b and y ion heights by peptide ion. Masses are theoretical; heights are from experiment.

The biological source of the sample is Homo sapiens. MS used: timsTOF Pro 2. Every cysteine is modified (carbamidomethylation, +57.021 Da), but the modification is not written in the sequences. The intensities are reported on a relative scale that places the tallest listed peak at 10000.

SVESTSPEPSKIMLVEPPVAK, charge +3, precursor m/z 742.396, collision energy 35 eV
1) 218.150, 2137 <y(2)>
2) 316.150, 3435 <b(3)>
3) 414.271, 1680 <y(4)>
4) 511.324, 10000 <y(5)>
5) 591.262, 1908 <b(6)>
6) 621.814, 3359 <b(12)²⁺>
7) 640.366, 840 <y(6)>
8) 704.915, 4504 <y(13)²⁺>
9) 739.435, 6489 <y(7)>
10) 769.437, 3740 <y(14)²⁺>
11) 817.357, 2671 <b(8)>
12) 817.963, 6411 <y(15)²⁺>
13) 852.519, 1832 <y(8)>
14) 861.479, 5420 <y(16)²⁺>
15) 912.003, 1680 <y(17)²⁺>
16) 955.519, 3206 <y(18)²⁺>
17) 983.559, 1069 <y(9)>
18) 1020.040, 4734 <y(19)²⁺>
19) 1096.643, 1832 <y(10)>
20) 1129.537, 3206 <b(11)>
21) 1242.621, 2443 <b(12)>

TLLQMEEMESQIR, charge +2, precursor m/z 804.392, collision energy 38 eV
1) 215.139, 10000 <b(2)>
2) 328.223, 4524 <b(3)>
3) 456.282, 6309 <b(4)>
4) 503.294, 10000 <y(4)>
5) 587.322, 1190 <b(5)>
6) 632.336, 8096 <y(5)>
7) 716.365, 1548 <b(6)>
8) 763.377, 4167 <y(6)>
9) 845.407, 2380 <b(7)>
10) 892.419, 6309 <y(7)>
11) 1021.462, 6787 <y(8)>
12) 1152.502, 5000 <y(9)>
13) 1280.561, 5000 <y(10)>
14) 1393.645, 2739 <y(11)>

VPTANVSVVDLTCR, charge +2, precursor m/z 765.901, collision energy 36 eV
1) 197.128, 4087 <b(2)>
2) 298.176, 2869 <b(3)>
3) 335.150, 7129 <y(2)>
4) 369.213, 5479 <b(4)>
5) 436.197, 956 <y(3)>
6) 483.256, 7305 <b(5)>
7) 549.281, 10000 <y(4)>
8) 582.325, 6348 <b(6)>
9) 664.308, 4348 <y(5)>
10) 669.357, 1913 <b(7)>
11) 763.377, 6436 <y(6)>
12) 768.425, 1826 <b(8)>
13) 862.445, 2000 <y(7)>
14) 867.493, 5303 <b(9)>
15) 949.477, 8608 <y(8)>
16) 1048.546, 2087 <y(9)>
17) 1162.589, 7046 <y(10)>
18) 1233.626, 1130 <y(11)>
19) 1334.673, 5220 <y(12)>
20) 1431.726, 2869 <y(13)>

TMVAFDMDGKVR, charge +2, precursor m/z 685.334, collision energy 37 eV
1) 233.095, 9346 <b(2)>
2) 332.164, 10000 <b(3)>
3) 403.201, 4263 <b(4)>
4) 459.304, 6885 <y(4)>
5) 705.371, 1639 <y(6)>
6) 820.398, 8853 <y(7)>
7) 967.467, 6724 <y(8)>
8) 1038.504, 3279 <y(9)>
9) 1137.572, 3279 <y(10)>

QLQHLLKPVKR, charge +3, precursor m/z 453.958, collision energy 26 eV
1) 303.214, 1875 <y(2)>
2) 402.282, 8931 <y(3)>
3) 495.832, 6787 <y(8)²⁺>
4) 499.335, 10000 <y(4)>
5) 507.267, 8394 <b(4)>
6) 616.404, 1875 <y(10)²⁺>
7) 627.430, 2322 <y(5)>
8) 740.514, 5806 <y(6)>

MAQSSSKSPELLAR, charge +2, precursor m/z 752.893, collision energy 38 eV
1) 331.143, 1666 <b(3)>
2) 698.420, 3181 <y(6)>
3) 720.334, 10000 <b(7)>
4) 785.452, 8032 <y(7)>
5) 807.367, 1818 <b(8)>
6) 913.547, 3333 <y(8)>
7) 1000.579, 5757 <y(9)>
8) 1087.611, 3940 <y(10)>
9) 1174.643, 5908 <y(11)>
10) 1302.701, 3333 <y(12)>

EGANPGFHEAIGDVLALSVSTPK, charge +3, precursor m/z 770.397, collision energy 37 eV
1) 345.213, 4934 <y(3)>
2) 372.151, 3066 <b(4)>
3) 432.245, 8535 <y(4)>
4) 505.720, 4666 <b(10)²⁺>
5) 531.314, 2800 <y(5)>
6) 562.262, 6665 <b(11)²⁺>
7) 618.346, 3733 <y(6)>
8) 648.286, 10000 <b(13)²⁺>
9) 673.294, 1333 <b(7)>
10) 697.820, 1333 <b(14)²⁺>
11) 731.430, 7334 <y(7)>
12) 750.419, 8799 <y(15)²⁺>
13) 754.362, 6265 <b(15)²⁺>
14) 802.467, 6934 <y(8)>
15) 915.551, 6265 <y(9)>
16) 969.520, 7334 <y(19)²⁺>
17) 1014.619, 6401 <y(10)>
18) 1026.542, 6401 <y(20)²⁺>
19) 1090.571, 6265 <y(22)²⁺>
20) 1123.517, 3066 <b(11)>
21) 1129.646, 1466 <y(11)>
22) 1186.668, 1466 <y(12)>
23) 1370.789, 2800 <y(14)>
24) 1394.634, 2932 <b(14)>

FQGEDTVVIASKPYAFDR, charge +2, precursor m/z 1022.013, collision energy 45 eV
1) 276.134, 9531 <b(2)>
2) 290.146, 7295 <y(2)>
3) 333.156, 3999 <b(3)>
4) 437.214, 2942 <y(3)>
5) 462.198, 2942 <b(4)>
6) 577.225, 1412 <b(5)>
7) 678.273, 1294 <b(6)>
8) 768.367, 6470 <y(6)>
9) 777.341, 6704 <b(7)>
10) 876.410, 5293 <b(8)>
11) 896.462, 6001 <y(7)>
12) 983.495, 3530 <y(8)>
13) 989.494, 5059 <b(9)>
14) 1054.532, 4941 <y(9)>
15) 1147.563, 5527 <b(11)>
16) 1167.616, 10000 <y(10)>
17) 1266.684, 1177 <y(11)>
18) 1466.800, 1294 <y(13)>
19) 1581.827, 2354 <y(14)>
20) 1606.811, 1294 <b(15)>

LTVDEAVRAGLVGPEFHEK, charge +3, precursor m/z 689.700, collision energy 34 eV
1) 413.214, 2396 <y(3)>
2) 422.203, 4480 <y(7)²⁺>
3) 471.738, 6665 <y(8)²⁺>
4) 560.283, 2917 <y(4)>
5) 670.359, 6665 <y(12)²⁺>
6) 689.325, 3125 <y(5)>
7) 719.894, 9688 <y(13)²⁺>
8) 755.412, 2812 <y(14)²⁺>
9) 786.378, 3438 <y(6)>
10) 819.934, 2084 <y(15)²⁺>
11) 843.400, 5938 <y(7)>
12) 877.447, 10000 <y(16)²⁺>
13) 926.981, 7397 <y(17)²⁺>
14) 942.468, 1146 <y(8)>
15) 977.505, 2188 <y(18)²⁺>
16) 1125.626, 1146 <b(11)>
17) 1224.695, 3855 <b(12)>

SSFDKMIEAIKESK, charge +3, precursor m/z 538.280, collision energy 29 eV
1) 348.655, 5913 <b(6)²⁺>
2) 491.282, 10000 <y(4)>
3) 524.789, 7529 <y(9)²⁺>
4) 588.836, 2903 <y(10)²⁺>
5) 604.366, 1075 <y(5)>
6) 675.404, 1290 <y(6)>
7) 696.302, 8818 <b(6)>
8) 763.400, 6558 <y(13)²⁺>
9) 804.446, 1075 <y(7)>
10) 917.530, 3547 <y(8)>
11) 1009.466, 5376 <b(9)>

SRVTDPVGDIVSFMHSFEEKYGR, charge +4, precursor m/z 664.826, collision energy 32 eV
1) 328.672, 3999 <b(6)²⁺>
2) 464.730, 5894 <y(7)²⁺>
3) 523.299, 3157 <y(4)>
4) 559.283, 5054 <b(5)>
5) 576.775, 3684 <y(9)²⁺>
6) 642.296, 4106 <y(10)²⁺>
7) 652.341, 2527 <y(5)>
8) 656.336, 6631 <b(6)>
9) 715.830, 2632 <y(11)²⁺>
10) 755.405, 4211 <b(7)>
11) 759.346, 6211 <y(12)²⁺>
12) 781.384, 9160 <y(6)>
13) 808.880, 10000 <y(13)²⁺>
14) 812.426, 2737 <b(8)>
15) 865.422, 3789 <y(14)²⁺>
16) 922.935, 2737 <y(15)²⁺>
17) 927.453, 4631 <b(9)>
18) 928.452, 2947 <y(7)>
19) 951.446, 6528 <y(16)²⁺>
20) 1015.484, 3789 <y(8)>
21) 1040.537, 4316 <b(10)>
22) 1152.543, 4211 <y(9)>

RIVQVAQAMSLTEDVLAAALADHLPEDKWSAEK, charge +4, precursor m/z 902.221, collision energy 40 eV
1) 334.216, 5586 <b(6)²⁺>
2) 433.764, 3235 <b(8)²⁺>
3) 499.284, 3235 <b(9)²⁺>
4) 596.388, 3235 <b(5)>
5) 649.866, 9263 <b(12)²⁺>
6) 667.425, 6470 <b(6)>
7) 748.399, 4265 <y(6)>
8) 771.901, 10000 <b(14)²⁺>
9) 795.484, 4558 <b(7)>
10) 819.910, 3677 <y(14)²⁺>
11) 866.521, 6914 <b(8)>
12) 890.947, 5146 <y(16)²⁺>
13) 997.561, 1617 <b(9)>
14) 1032.542, 5586 <y(19)²⁺>
15) 1084.593, 1617 <b(10)>
16) 1089.521, 3970 <y(9)>
17) 1090.055, 8237 <y(20)²⁺>
18) 1154.576, 1617 <y(21)²⁺>
19) 1197.677, 3088 <b(11)>
20) 1205.100, 1617 <y(22)²⁺>
21) 1261.642, 3088 <y(23)²⁺>
22) 1305.158, 3088 <y(24)²⁺>
23) 1370.679, 2059 <y(25)²⁺>

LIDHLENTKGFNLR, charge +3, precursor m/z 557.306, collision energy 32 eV
1) 402.246, 1538 <y(3)>
2) 475.264, 8306 <y(8)²⁺>
3) 479.261, 9385 <b(4)>
4) 549.314, 9692 <y(4)>
5) 561.301, 7690 <b(10)²⁺>
6) 606.336, 4922 <y(5)>
7) 664.857, 1692 <y(11)²⁺>
8) 721.388, 10000 <b(6)>
9) 835.431, 3230 <b(7)>
10) 835.478, 3845 <y(7)>
11) 949.521, 9385 <y(8)>
12) 1191.648, 7847 <y(10)>

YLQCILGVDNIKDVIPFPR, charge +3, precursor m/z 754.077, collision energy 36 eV
1) 258.650, 4023 <y(4)²⁺>
2) 272.172, 3103 <y(2)>
3) 277.155, 5171 <b(2)>
4) 405.213, 4253 <b(3)>
5) 422.240, 6206 <y(7)²⁺>
6) 486.287, 2644 <y(8)²⁺>
7) 516.293, 10000 <y(4)>
8) 599.851, 5518 <y(10)²⁺>
9) 629.377, 4138 <y(5)>
10) 657.364, 2644 <y(11)²⁺>
11) 678.328, 3218 <b(5)>
12) 706.898, 6323 <y(12)²⁺>
13) 728.445, 2299 <y(6)>
14) 735.409, 7817 <y(13)²⁺>
15) 791.412, 1149 <b(6)>
16) 791.951, 9194 <y(14)²⁺>
17) 816.427, 4597 <b(14)²⁺>
18) 843.472, 2759 <y(7)>
19) 848.493, 4482 <y(15)²⁺>
20) 928.509, 1149 <y(16)²⁺>
21) 971.567, 2874 <y(8)>
22) 992.538, 2529 <y(17)²⁺>
23) 1049.080, 4482 <y(18)²⁺>
24) 1084.651, 1149 <y(9)>
25) 1198.694, 6323 <y(10)>
26) 1289.656, 1265 <b(11)>
27) 1313.721, 3794 <y(11)>
28) 1412.790, 5400 <y(12)>